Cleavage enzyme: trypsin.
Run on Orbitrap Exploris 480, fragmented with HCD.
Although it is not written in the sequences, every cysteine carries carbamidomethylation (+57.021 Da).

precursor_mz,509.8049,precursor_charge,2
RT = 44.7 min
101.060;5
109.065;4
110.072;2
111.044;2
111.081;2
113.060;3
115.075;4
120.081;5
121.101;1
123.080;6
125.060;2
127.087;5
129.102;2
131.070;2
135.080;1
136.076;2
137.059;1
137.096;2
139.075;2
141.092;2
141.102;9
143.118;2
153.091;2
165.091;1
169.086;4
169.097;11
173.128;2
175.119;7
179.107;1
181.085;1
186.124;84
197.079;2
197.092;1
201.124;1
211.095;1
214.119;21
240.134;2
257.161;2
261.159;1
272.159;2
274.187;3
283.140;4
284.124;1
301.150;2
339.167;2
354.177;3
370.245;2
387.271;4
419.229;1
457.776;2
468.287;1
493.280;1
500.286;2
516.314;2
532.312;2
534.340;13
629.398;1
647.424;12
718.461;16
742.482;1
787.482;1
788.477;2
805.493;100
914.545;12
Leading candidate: NVSALFLVR
Confidence: firm
Lower-ranked matches: nothing close
Modifications: none | Molecular formula: C47H79N13O12 | Calculated mass: 1017.5971 Da | Error: -1.8 ppm | Matched intensity: 71% | Bonds covered: 7 of 8
Peak annotations: 120.081 is immonium F, 175.119 is y(1), 186.124 is a(2), 197.092 is b(2)-NH3, 214.119 is b(2), 257.161 is y(2)-NH3, 261.159 is internal LF, 272.159 is internal SAL, 274.187 is y(2), 283.140 is b(3)-H2O, 284.124 is b(3)-NH3, 301.150 is b(3), 354.177 is b(4)-H2O, 370.245 is y(3)-NH3, 387.271 is y(3), 419.229 is internal SALF, 534.340 is y(4), 647.424 is y(5), 718.461 is y(6), 787.482 is y(7)-H2O, 805.493 is y(7)